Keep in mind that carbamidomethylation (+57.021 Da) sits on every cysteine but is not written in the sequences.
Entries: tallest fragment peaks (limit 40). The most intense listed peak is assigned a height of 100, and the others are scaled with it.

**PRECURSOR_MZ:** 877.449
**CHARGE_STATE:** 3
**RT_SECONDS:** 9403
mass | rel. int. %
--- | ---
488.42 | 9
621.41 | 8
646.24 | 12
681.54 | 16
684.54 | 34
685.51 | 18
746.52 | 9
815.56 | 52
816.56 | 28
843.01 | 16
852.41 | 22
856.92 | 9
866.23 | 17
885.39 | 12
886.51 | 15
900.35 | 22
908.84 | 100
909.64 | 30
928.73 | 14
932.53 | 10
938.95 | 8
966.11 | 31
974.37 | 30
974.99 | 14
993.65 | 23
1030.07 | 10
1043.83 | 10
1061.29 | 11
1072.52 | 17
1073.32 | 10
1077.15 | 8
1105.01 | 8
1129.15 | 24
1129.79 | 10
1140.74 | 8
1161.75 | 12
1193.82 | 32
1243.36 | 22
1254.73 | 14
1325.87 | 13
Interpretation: not identified

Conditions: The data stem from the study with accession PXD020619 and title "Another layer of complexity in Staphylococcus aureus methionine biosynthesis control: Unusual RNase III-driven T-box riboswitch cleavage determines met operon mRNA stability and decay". Sampled organism(s): Staphylococcus aureus subsp. aureus str. Newman. Conditions of this sample: strain: Newman; material: cells; medium: chemically defined medium without methionine; treatment: methionine addition after methionine deprivation; dose: 10 mM methionine; time: 240 min after methionine addition; method: Orbitrap Elite, label-free. enzyme=trypsin. Fragmentation: CID. Fragments were measured at unit resolution, so match them within 0.5 m/z.